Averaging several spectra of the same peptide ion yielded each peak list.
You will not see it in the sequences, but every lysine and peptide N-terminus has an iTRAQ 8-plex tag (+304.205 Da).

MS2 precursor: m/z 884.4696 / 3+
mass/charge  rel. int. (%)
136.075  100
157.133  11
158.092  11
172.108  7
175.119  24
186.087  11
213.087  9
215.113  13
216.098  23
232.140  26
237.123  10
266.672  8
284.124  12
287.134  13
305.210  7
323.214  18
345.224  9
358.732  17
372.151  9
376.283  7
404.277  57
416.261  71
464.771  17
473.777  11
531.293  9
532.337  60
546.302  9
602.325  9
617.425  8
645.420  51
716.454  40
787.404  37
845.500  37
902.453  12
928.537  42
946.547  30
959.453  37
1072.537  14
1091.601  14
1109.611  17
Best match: VQLAETYLSQAALGDANADAIGR 99%
Mods: only the fixed ones; Elemental formula: C107[13C]7H187N32[15N]O39; From protein: Ribulose bisphosphate carboxylase/oxygenase activase, chloroplastic (RCA, P10896); Position in protein: 410-432; Taxon: Arabidopsis thaliana
Peak annotations: 136.075 [Y immonium]; 158.092 [y1-NH3]; 175.119 [y1]; 186.087 [int AN]; 215.113 [y2-NH3]; 216.098 [int SQ]; 232.140 [y2]; 287.134 [int SQA]; 305.210 [whole tag]; 345.224 [y3]; 372.151 [int DANA]; 376.283 [a1]; 404.277 [b1]; 416.261 [y4]; 532.337 [b2]; 602.325 [y6]; 617.425 [a3]; 645.420 [b3]; 716.454 [b4]; 787.404 [y8]; 845.500 [b5]; 928.537 [b6-H2O]; 946.547 [b6]; 959.453 [y10]; 1072.537 [y11]; 1091.601 [b7-H2O]; 1109.611 [b7]

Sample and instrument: Taxon: Arabidopsis thaliana. Fragmentation type: HCD.